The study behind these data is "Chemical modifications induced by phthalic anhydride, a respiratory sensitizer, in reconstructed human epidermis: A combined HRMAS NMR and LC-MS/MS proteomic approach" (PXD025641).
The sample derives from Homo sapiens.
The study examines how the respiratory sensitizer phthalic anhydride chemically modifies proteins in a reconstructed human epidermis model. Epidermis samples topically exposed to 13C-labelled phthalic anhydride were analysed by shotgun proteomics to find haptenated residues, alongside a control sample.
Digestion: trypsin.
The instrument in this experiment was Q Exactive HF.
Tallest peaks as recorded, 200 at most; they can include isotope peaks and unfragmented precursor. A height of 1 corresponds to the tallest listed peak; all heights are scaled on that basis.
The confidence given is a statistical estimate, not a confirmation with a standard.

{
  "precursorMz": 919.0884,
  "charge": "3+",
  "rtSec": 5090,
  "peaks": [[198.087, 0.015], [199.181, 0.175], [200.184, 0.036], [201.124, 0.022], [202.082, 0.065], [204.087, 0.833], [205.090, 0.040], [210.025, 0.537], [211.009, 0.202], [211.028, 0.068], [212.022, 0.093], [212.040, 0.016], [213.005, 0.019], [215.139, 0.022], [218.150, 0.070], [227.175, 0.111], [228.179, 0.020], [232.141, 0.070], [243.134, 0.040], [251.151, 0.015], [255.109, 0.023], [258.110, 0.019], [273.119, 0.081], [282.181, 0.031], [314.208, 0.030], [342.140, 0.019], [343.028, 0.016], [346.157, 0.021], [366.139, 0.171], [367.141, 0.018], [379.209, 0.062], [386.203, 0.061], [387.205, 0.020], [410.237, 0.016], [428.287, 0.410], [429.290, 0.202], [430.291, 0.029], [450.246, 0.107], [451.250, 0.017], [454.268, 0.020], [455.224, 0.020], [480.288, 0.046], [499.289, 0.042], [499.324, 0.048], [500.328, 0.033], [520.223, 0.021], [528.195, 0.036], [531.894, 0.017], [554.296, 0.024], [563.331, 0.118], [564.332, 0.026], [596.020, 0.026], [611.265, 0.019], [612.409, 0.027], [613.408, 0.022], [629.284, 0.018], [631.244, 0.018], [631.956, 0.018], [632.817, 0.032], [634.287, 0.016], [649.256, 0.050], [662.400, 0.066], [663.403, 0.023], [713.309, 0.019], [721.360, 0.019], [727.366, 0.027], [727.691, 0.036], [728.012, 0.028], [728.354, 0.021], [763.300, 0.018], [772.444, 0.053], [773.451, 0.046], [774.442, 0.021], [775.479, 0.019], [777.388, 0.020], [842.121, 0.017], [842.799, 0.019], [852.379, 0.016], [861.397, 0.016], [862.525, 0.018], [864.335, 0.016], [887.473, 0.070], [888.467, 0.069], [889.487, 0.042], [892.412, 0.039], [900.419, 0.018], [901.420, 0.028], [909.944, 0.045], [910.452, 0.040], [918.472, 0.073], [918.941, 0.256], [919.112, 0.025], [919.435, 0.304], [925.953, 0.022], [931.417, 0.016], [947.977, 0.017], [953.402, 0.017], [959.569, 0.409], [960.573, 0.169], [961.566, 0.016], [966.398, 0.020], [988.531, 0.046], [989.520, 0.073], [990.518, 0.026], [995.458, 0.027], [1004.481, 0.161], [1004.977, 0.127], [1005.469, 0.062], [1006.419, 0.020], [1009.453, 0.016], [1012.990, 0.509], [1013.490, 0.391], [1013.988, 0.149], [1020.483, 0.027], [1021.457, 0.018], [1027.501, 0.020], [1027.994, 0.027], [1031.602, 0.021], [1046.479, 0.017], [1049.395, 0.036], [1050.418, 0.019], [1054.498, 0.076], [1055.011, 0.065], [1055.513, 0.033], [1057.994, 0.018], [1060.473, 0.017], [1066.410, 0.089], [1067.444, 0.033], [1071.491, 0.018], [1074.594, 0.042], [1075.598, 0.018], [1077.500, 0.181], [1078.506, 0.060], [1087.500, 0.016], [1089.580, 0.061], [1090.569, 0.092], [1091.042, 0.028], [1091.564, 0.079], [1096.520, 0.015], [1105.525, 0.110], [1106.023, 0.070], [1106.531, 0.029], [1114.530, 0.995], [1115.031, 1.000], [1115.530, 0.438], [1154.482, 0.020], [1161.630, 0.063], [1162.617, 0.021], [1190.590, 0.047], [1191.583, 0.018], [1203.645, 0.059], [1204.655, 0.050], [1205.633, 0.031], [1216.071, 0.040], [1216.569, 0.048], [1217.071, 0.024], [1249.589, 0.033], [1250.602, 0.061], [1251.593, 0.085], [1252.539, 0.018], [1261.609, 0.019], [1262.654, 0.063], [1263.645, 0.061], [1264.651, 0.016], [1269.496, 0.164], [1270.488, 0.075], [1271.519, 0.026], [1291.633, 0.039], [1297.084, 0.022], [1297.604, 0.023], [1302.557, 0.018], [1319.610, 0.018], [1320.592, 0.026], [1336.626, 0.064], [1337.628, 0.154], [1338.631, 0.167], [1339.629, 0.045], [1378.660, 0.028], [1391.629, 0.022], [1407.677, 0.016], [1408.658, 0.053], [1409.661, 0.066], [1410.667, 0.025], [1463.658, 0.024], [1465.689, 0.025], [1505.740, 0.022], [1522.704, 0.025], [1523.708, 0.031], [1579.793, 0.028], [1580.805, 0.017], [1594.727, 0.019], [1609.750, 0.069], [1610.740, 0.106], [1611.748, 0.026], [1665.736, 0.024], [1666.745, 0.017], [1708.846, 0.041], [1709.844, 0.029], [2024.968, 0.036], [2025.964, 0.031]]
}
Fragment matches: 232.141 y2 +GR, 379.209 y3 +F, 450.246 y4 +A, 563.331 y5 +I, 662.400 y6 +V, 959.569 y9 +PSL, 480.288 y9^2, 1074.594 y10 +D, 1161.630 y11 +S, 925.953 y17^2, 520.223 b5, 649.256 b6 +E, 1066.410 b10, 204.087 HexNAc, 366.139 HexHexNAc, 528.195 Hex2HexNAc, 1012.990 Y0^2, 1114.530 Y1^2, 1216.071 Y2^2, 2024.968 Y0, 201.124 int SL, 346.157 int C[+57.0215]GK, 205.090 HexNAc M+1, 367.141 HexHexNAc M+1, 451.250 y4 M+1, 564.332 y5 M+1, 663.403 y6 M+1, 960.573 y9 M+1, 1013.490 Y0^2 M+1, 1013.988 Y0^2 M+2, 1075.598 y10 M+1, 1115.031 Y1^2 M+1, 1115.530 Y1^2 M+2, 1216.569 Y2^2 M+1, 1217.071 Y2^2 M+2, 2025.964 Y0 M+1
Suggested sequence: SSC[+57.0215]GKEN[+730.2644]TSDPSLVIAFGR, strong
Mods: carbamidomethylation on C3 and an N-glycan of composition HexNAc2Hex2 on N7; Monoisotopic mass: 2754.2277 Da; Precursor error: +5.7 ppm; Intensity explained: 43%; Cleavages seen: 11 of 18; From protein: Lysosome-associated membrane glycoprotein 1 (LAMP1, P11279); Organism: Homo sapiens; Observed mass: 2754.243 Da; Stretches of unproven order: C3-K5, N7-T8, P11-L13, G18-R19